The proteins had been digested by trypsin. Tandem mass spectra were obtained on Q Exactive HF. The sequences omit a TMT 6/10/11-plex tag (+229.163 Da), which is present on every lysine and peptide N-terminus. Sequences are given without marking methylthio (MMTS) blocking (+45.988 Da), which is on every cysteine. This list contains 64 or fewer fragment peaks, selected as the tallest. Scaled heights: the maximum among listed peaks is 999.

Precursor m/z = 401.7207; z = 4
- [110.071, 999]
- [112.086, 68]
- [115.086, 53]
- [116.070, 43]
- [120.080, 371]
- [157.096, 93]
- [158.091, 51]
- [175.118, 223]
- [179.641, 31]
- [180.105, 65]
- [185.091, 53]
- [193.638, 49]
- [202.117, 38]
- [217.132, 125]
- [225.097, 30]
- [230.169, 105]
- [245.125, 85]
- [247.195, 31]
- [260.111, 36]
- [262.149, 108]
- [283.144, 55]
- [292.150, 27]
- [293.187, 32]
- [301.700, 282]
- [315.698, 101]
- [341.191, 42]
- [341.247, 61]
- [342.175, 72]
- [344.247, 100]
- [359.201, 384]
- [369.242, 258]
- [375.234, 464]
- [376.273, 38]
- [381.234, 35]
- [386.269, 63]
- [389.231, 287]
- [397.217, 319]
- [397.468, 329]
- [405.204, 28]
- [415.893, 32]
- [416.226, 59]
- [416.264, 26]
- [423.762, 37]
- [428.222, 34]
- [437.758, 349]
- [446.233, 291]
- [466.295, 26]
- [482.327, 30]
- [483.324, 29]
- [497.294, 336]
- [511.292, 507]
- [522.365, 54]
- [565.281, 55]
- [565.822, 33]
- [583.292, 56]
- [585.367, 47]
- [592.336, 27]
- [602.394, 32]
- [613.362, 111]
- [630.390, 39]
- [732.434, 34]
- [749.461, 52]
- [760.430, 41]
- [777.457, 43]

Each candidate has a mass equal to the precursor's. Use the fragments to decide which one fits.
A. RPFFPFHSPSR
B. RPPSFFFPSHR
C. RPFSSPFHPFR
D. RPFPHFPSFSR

Choose A, RPFFPFHSPSR. The number of matched b and y ions is 17 for A, 5 for B, 6 for C and 7 for D.

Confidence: 0.99
Interpreted peaks: 175.12 [y1] | 262.15 [y2] | 359.20 [y3] | 180.11 [y3²⁺] | 446.23 [y4] | 583.29 [y5] | 292.15 [y5²⁺] | 386.27 [b1] | 193.64 [b1²⁺] | 483.32 [b2] | 630.39 [b3] | 315.70 [b3²⁺] | 777.46 [b4] | 389.23 [b4²⁺] | 437.76 [b5²⁺] | 511.29 [b6²⁺] | 415.89 [b8³⁺] | 158.09 [y1-NH3] | 245.13 [y2-NH3] | 341.19 [y3-H2O] | 342.18 [y3-NH3] | 428.22 [y4-H2O] | 565.28 [y5-H2O] | 283.14 [y5-H2O²⁺] | 405.20 [y7-H2O²⁺] | 466.30 [b2-NH3] | 613.36 [b3-NH3] | 760.43 [b4-NH3] | 602.39 [a3] | 749.46 [a4] | 397.22 [prec-H2O⁴⁺] | 397.47 [prec-NH3⁴⁺] | 157.10 [int. SP-CO] | 185.09 [int. SP] | 225.10 [int. HS] | 110.07 [imm H] | 112.09 [imm R-NH3] | 120.08 [imm F] | 230.17 [intact tag]